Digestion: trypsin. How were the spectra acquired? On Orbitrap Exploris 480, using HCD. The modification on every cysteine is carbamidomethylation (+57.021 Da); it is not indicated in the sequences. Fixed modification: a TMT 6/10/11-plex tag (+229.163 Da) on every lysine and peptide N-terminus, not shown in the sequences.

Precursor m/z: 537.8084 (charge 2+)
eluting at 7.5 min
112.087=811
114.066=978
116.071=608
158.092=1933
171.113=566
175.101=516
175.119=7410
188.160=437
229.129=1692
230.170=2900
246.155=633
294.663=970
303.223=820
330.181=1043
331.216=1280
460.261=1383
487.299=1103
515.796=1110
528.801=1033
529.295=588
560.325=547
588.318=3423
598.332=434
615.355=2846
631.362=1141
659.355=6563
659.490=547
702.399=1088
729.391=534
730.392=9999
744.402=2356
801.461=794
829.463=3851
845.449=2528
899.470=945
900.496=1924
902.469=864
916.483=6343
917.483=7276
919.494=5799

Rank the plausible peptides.
  TEQAAVAR (confidence 99%)

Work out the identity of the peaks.
y1 = 175.119, y2 = 246.155, y5 = 487.299, y6 = 615.355, y7 = 744.402, b1 = 331.216, b2 = 460.261, b3 = 588.318, b4 = 659.355, b5 = 730.392, b6 = 829.463, b7 = 900.496, y1-NH3 = 158.092, y2-NH3 = 229.129, y6-NH3 = 598.332, a1 = 303.223, a3 = 560.325, a4 = 631.362, a5 = 702.399, a6 = 801.461, prec-H2O^2 = 528.801, prec-NH3^2 = 529.295, internal-AV = 171.113, immonium R-NH3 = 112.087, cleaved tag = 230.170

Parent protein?
Coagulation factor XII (F12, P00748), residues 153 to 160.

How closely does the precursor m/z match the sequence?
The expected m/z is 537.8089, making the error -0.9 ppm.

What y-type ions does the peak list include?
y1, y2, y5, y6 and y7.